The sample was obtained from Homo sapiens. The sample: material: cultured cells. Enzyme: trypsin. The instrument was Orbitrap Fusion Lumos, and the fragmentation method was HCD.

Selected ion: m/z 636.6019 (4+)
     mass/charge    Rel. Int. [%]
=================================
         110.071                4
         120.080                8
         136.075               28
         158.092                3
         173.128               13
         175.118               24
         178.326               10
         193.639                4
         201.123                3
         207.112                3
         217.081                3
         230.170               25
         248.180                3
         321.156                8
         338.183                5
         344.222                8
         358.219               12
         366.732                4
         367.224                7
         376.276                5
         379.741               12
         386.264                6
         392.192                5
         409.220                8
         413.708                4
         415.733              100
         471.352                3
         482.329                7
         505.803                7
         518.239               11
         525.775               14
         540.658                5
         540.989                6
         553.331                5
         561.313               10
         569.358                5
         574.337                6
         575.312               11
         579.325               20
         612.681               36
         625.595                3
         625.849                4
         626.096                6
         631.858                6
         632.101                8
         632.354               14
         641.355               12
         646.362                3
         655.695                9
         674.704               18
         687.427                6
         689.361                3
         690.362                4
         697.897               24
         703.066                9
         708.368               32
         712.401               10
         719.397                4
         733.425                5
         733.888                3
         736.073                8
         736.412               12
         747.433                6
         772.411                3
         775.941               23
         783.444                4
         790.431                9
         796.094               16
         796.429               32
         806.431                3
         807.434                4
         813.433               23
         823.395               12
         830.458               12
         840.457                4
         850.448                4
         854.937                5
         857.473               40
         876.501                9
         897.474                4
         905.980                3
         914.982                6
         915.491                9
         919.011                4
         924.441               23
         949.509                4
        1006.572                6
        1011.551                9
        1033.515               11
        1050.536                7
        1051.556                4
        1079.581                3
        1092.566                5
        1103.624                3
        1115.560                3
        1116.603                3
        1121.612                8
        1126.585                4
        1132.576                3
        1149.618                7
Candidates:
1. [TMT6plex]-RLSEDYGVLK[TMT6plex]TDEGIAYR, probability 99%
Modifications: a TMT 6/10/11-plex tag on the N-terminus and a TMT 6/10/11-plex tag on K10
Molecular formula: C107[13C]8H185N27[15N]2O35
Monoisotopic mass: 2542.3797 Da
Matched intensity: 73%
Source protein: Peroxiredoxin-2 (PRDX2, P32119)
Location: 110-127
Residues whose order the peaks leave open: L2-E4
What each peak is: 175.118: y1 | 338.183: y2 | 409.220: y3 | 579.325: y5 | 708.368: y6 | 823.395: y7 | 924.441: y8 | 641.355: y9++ | 697.897: y10++ | 747.433: y11++ | 775.941: y12++ | 857.473: y13++ | 914.982: y14++ | 193.639: b1++ | 358.219: b4++ | 830.458: b5 | 415.733: b5++ | 1050.536: b7 | 525.775: b7++ | 1149.618: b8 | 575.312: b8++ | 631.858: b9++ | 540.658: b10+++ | 574.337: b11+++ | 612.681: b12+++ | 655.695: b13+++ | 1011.551: b14++ | 674.704: b14+++ | 712.401: b15+++ | 736.073: b16+++ | 790.431: b17+++ | 158.092: y1-NH3 | 321.156: y2-NH3 | 392.192: y3-NH3 | 690.362: y6-H2O | 905.980: y14-H2O++ | 482.329: b2-NH3 | 569.358: b3-NH3 | 813.433: b5-NH3 | 1033.515: b7-NH3 | 1132.576: b8-NH3 | 1121.612: a8 | 632.101: parent-H2O++++ | 173.128: int. LS-CO | 201.123: int. LS | 217.081: int. SE | 471.352: int. LK[TMT6plex] | 687.427: int. LK[TMT6plex]TD | 136.075: Y immonium | 230.170: whole tag | 540.989: b10+++ isotope | 632.354: parent-H2O++++ isotope | 736.412: b16+++ isotope | 915.491: y14++ isotope